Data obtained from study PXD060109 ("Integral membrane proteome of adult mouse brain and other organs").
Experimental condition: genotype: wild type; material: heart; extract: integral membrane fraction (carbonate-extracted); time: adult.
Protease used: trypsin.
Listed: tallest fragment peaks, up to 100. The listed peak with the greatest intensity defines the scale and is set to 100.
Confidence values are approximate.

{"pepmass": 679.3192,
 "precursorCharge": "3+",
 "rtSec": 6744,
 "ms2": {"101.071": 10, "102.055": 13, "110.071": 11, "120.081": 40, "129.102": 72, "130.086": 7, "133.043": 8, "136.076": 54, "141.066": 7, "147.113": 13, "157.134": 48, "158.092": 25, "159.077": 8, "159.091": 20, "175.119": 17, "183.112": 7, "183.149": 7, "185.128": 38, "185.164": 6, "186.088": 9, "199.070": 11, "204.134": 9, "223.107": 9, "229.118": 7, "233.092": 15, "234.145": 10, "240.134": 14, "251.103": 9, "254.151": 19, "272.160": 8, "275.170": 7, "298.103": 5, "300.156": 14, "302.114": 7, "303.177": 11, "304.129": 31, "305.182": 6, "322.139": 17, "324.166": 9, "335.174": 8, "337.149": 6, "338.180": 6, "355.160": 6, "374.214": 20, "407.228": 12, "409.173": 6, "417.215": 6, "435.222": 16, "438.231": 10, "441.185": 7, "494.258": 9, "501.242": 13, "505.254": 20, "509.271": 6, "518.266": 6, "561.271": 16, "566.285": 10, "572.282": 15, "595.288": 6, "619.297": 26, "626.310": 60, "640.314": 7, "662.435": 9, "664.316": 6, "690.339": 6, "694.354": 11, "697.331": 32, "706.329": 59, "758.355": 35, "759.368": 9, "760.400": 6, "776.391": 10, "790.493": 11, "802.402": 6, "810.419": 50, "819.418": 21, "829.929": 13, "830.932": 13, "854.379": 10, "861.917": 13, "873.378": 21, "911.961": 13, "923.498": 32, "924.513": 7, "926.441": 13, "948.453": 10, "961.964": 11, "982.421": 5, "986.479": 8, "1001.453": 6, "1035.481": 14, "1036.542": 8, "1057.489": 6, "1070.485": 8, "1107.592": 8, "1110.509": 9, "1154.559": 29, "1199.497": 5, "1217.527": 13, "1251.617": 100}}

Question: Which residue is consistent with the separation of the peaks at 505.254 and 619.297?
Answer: The residue matching the gap of 114.043 is asparagine (N), residue mass 114.043.

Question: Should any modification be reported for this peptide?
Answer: Yes, record carbamidomethylation on C7.

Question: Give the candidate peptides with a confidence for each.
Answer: VSHLEQC[Carbamidomethyl]FSELSNMAAGR [90%]

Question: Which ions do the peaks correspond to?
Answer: y(1)+ at 175.119, y(3)+ at 303.177, y(4)+ at 374.214, y(5)+ at 505.254, y(6)+ at 619.297, y(7)+ at 706.329, y(8)+ at 819.418, y(9)+ at 948.453, y(10)+ at 1035.481, b(3)+ at 324.166, b(5)+ at 566.285, b(6)+ at 694.354, b(7)+ at 854.379, b(8)+ at 1001.453, b(10)+ at 1217.527, y(1)-NH3+ at 158.092, b(9)-H2O+ at 1070.485, b(10)-H2O+ at 1199.497, int SHL at 338.180, imm Q at 101.071, imm E at 102.055, imm H at 110.071, imm F at 120.081, imm C(cam) at 133.043
Further peaks fit a co-eluting peptide: YSALIIGMAYGAK (2+, m/z 679.36): y(1)+ at 147.113, b(2)+ at 251.103, y(3)+ at 275.170, b(3)+ at 322.139, b(4)+ at 435.222, y(4)+ at 438.231, y(5)+ at 509.271, y(6)+ at 640.314, y(7)+ at 697.331, y(8)+ at 810.419, y(9)+ at 923.498